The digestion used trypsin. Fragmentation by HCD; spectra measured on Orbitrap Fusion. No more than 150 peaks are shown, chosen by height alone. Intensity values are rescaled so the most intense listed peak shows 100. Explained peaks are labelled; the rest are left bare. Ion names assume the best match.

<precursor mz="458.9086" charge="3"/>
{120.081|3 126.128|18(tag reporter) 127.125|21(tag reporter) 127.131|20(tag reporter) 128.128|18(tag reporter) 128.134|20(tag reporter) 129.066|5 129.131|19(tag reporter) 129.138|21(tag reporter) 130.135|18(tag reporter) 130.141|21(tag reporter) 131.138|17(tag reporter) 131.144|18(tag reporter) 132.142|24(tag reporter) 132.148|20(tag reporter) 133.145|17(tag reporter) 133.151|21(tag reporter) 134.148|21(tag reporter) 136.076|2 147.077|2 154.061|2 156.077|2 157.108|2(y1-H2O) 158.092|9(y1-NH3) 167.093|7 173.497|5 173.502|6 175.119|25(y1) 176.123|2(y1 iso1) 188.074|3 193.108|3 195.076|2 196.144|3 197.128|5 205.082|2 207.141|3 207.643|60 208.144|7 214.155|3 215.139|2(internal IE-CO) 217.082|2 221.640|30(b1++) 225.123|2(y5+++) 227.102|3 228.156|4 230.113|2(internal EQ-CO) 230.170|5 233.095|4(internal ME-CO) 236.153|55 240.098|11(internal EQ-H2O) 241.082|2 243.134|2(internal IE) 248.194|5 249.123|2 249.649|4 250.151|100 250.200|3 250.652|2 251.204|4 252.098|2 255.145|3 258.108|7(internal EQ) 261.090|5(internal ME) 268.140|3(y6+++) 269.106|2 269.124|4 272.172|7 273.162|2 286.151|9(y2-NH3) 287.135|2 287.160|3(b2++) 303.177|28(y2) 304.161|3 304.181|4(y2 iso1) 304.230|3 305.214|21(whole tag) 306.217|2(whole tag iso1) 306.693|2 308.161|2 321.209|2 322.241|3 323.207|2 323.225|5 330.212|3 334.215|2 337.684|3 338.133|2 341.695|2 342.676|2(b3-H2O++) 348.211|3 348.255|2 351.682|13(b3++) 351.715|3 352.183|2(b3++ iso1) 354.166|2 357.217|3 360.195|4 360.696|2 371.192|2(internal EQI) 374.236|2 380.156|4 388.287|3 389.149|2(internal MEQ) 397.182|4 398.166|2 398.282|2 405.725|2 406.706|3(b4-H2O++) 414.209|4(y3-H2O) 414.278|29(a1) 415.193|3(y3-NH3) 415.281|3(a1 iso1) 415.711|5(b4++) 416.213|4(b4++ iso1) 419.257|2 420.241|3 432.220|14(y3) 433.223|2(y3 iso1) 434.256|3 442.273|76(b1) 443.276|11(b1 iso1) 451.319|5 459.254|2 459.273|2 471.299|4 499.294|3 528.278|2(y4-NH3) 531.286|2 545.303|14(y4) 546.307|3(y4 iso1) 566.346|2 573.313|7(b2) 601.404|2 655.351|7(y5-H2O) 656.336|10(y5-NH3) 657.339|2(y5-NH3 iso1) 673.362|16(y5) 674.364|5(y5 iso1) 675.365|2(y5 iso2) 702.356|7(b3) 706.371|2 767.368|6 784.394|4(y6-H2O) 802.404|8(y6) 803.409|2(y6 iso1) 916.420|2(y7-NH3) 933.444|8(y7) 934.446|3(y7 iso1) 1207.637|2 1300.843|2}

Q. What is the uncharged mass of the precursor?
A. 1373.704 Da, found by subtracting 1.00728 from the m/z and multiplying the difference by 3.

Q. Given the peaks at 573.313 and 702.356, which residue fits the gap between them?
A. The spacing of 129.043 matches glutamate (E), whose residue mass is 129.043.

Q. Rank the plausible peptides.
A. [+304.2071]-HMEQIEQR - high